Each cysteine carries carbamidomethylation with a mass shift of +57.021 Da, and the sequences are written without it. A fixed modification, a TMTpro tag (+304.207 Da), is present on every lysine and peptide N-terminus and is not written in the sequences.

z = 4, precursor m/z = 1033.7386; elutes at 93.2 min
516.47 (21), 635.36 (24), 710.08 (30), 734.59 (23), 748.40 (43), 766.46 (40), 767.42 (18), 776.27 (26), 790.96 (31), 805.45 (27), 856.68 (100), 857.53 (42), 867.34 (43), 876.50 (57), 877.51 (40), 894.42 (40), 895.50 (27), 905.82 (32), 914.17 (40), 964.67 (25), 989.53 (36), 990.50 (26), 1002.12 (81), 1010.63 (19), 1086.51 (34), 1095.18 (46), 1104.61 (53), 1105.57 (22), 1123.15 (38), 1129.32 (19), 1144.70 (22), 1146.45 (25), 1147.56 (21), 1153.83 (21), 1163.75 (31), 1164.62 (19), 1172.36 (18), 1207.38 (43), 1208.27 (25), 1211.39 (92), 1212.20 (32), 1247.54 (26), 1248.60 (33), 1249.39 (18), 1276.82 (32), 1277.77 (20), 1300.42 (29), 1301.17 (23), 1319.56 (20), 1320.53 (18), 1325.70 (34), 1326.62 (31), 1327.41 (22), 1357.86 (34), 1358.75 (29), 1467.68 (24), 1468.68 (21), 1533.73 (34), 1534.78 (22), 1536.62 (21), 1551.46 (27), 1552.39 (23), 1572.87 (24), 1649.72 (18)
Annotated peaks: 516.47 = y8²⁺ | 635.36 = b4 | 734.59 = y12²⁺ | 748.40 = b5 | 766.46 = y6 | 767.42 = y6 13C | 776.27 = y19³⁺ | 790.96 = y13²⁺ | 805.45 = b6 | 867.34 = y21³⁺ | 876.50 = b7 | 877.51 = b7 13C | 894.42 = y7 | 895.50 = y7 13C | 964.67 = y16²⁺ | 989.53 = b8 | 990.50 = b8 13C | 1095.18 = y18²⁺ | 1104.61 = b9 | 1105.57 = b9 13C | 1144.70 = b19-H2O²⁺ | 1146.45 = y9 | 1147.56 = y9 13C | 1153.83 = b19²⁺ | 1163.75 = y19²⁺ | 1207.38 = y20²⁺ | 1211.39 = b20²⁺ | 1247.54 = y10 | 1248.60 = b31³⁺ | 1276.82 = b21²⁺ | 1300.42 = y21²⁺ | 1357.86 = y22²⁺ | 1467.68 = y12 | 1468.68 = y12 13C | 1533.73 = b13 | 1534.78 = b13 13C | 1551.46 = b26²⁺
Plausible peptides: {"EGSGIGAIDSNLDWSHNFTN(deam)MLGYTDHQFTELTR": "85%", "EGSGIGAIDSNLDWSHN(deam)FTNMLGYTDHQFTELTR": "15%"}
Mods: deamidation on N20 | Calculated mass: 4130.9241 Da | Precursor error: +0.3 ppm | Backbone bonds with an ion: 22 of 33 | From protein: Citrate synthase, mitochondrial (CS, O75390) | Protein positions: 223-256 | Species: Homo sapiens

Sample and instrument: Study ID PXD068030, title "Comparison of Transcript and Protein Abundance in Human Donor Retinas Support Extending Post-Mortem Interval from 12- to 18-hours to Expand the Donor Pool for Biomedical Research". Sampled organism(s): Homo sapiens. Recorded for this sample: material: retina (macular punch inferior to fovea); mixed in multiplex: post-mortem interval 12 h and 18 h, 7 donors; fraction: high pH fraction 26% acetonitrile. Cleavage enzyme: trypsin. Fragmentation: CID; instrument: Orbitrap Eclipse. Fragments were measured at unit resolution, so match them within 0.5 m/z.